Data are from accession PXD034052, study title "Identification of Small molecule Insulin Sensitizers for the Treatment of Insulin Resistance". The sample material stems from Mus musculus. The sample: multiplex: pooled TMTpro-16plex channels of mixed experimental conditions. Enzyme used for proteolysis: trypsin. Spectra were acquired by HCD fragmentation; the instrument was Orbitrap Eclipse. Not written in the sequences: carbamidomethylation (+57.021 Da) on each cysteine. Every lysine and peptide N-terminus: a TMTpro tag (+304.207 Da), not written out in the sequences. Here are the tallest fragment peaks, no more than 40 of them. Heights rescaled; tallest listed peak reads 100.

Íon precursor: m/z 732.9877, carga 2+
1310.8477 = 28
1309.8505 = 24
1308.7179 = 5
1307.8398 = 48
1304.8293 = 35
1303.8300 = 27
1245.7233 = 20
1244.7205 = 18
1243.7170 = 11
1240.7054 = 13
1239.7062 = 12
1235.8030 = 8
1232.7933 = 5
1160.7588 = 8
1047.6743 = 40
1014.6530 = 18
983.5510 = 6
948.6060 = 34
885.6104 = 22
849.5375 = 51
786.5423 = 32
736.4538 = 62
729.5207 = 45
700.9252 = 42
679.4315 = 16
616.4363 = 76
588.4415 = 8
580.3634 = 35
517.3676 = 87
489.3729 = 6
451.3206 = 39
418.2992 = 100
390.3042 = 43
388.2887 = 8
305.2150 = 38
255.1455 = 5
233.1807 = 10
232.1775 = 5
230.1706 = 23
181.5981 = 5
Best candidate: IVVLGVEK (confidence 99%)
PTMs: only the fixed ones
Bond coverage: 7 of 7
Observed mass: 1463.961 Da
What each peak is:
1310.8477 = 28 n/a
1309.8505 = 24 n/a
1308.7179 = 5 n/a
1307.8398 = 48 n/a
1304.8293 = 35 n/a
1303.8300 = 27 n/a
1245.7233 = 20 n/a
1244.7205 = 18 n/a
1243.7170 = 11 n/a
1240.7054 = 13 n/a
1239.7062 = 12 n/a
1235.8030 = 8 n/a
1232.7933 = 5 n/a
1160.7588 = 8 n/a
1047.6743 = 40 y7
1014.6530 = 18 b7
983.5510 = 6 n/a
948.6060 = 34 y6
885.6104 = 22 b6
849.5375 = 51 y5
786.5423 = 32 b5
736.4538 = 62 y4
729.5207 = 45 b4
700.9252 = 42 n/a
679.4315 = 16 y3
616.4363 = 76 b3
588.4415 = 8 a3
580.3634 = 35 y2
517.3676 = 87 b2
489.3729 = 6 a2
451.3206 = 39 y1
418.2992 = 100 b1
390.3042 = 43 a1
388.2887 = 8 n/a
305.2150 = 38 tag ion
255.1455 = 5 n/a
233.1807 = 10 n/a
232.1775 = 5 n/a
230.1706 = 23 n/a
181.5981 = 5 n/a